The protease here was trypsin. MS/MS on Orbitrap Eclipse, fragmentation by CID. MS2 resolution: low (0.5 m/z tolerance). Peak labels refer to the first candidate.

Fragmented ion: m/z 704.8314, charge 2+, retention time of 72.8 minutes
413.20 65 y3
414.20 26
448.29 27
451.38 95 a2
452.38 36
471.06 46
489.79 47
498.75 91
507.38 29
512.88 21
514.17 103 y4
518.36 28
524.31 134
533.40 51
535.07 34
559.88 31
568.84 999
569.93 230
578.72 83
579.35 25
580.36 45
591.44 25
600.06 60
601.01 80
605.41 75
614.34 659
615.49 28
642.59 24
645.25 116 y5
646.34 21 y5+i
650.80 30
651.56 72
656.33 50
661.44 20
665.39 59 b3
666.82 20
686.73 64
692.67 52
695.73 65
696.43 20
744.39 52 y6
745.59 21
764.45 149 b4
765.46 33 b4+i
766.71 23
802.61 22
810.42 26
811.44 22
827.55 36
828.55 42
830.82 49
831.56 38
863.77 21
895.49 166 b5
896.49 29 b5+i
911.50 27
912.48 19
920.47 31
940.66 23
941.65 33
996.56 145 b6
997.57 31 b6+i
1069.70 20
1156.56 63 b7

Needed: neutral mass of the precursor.
1407.648 Da [(m/z − 1.00728) × 2].

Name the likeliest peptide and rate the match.
[+304.2071]-SSWVMTC[+57.0215]AY
Conf.: 0.99

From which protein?
Guanine nucleotide-binding protein G(I)/G(S)/G(T) subunit beta-2 (GNB2, P62879), residues 97 to 105; the same sequence is also encoded elsewhere (other genes: 3).

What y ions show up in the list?
y3, y4, y5 and y6.